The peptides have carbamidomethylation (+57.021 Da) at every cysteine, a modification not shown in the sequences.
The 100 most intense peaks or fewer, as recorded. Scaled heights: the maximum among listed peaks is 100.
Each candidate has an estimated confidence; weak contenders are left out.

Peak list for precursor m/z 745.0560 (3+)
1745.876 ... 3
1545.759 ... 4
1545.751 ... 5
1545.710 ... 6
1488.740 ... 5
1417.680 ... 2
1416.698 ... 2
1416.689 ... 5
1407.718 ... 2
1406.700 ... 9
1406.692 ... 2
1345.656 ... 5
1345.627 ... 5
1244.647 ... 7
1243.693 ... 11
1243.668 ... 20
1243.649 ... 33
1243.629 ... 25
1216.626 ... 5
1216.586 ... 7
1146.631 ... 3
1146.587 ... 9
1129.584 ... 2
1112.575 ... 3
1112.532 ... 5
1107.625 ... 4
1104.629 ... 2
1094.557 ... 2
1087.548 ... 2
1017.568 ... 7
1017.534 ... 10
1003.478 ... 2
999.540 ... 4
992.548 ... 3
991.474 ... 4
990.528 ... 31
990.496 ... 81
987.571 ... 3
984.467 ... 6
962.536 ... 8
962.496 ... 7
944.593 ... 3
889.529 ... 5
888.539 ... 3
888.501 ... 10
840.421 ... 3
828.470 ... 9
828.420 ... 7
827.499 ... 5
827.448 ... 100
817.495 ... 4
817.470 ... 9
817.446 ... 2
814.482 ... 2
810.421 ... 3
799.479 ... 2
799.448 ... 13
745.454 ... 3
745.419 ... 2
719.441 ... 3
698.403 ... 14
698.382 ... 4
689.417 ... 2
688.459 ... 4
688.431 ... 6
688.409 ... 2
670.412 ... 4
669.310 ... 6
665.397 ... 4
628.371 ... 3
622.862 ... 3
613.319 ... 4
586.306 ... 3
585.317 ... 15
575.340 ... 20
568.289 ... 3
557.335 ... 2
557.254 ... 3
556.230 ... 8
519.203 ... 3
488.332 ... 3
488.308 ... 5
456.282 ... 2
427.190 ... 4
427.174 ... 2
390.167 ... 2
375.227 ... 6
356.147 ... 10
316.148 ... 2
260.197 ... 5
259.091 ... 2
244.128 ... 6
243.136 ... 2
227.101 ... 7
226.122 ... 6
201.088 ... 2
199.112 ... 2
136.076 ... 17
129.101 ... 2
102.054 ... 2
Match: RIWELEYPEEAEISLDKL (near certain)
Elemental formula: C102H157N23O33
Explained intensity: 61%
Bonds covered: 13 of 17
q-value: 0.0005
Matched peaks:
260.20  y2
375.23  y3
488.31  y4
575.34  y5
688.43  y6
817.47  y7
888.50  y8
1017.53  y9
1146.59  y10
1243.65  y11
1406.70  y12
585.32  b4
698.40  b5
827.45  b6
990.50  b7
1087.55  b8
1216.59  b9
1345.66  b10
1416.69  b11
1545.71  b12
557.34  y5-H2O
670.41  y6-H2O
799.45  y7-H2O
999.54  y9-H2O
1129.58  y10-NH3
613.32  y11-H2O^2
568.29  b4-NH3
810.42  b6-NH3
201.09  EA internal
227.10  PE internal
243.14  EL internal
244.13  DK internal
259.09  EE internal
316.15  SLD internal
356.15  PEE internal
390.17  EYP internal
669.31  PEEAEI internal
102.05  E immonium
136.08  Y immonium
1244.65  y11+i
1417.68  b11+i

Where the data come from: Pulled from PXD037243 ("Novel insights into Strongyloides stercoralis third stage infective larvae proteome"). The sample originates from Strongyloides stercoralis. Proteins were subjected to digestion with trypsin. Spectra from TripleTOF 5600.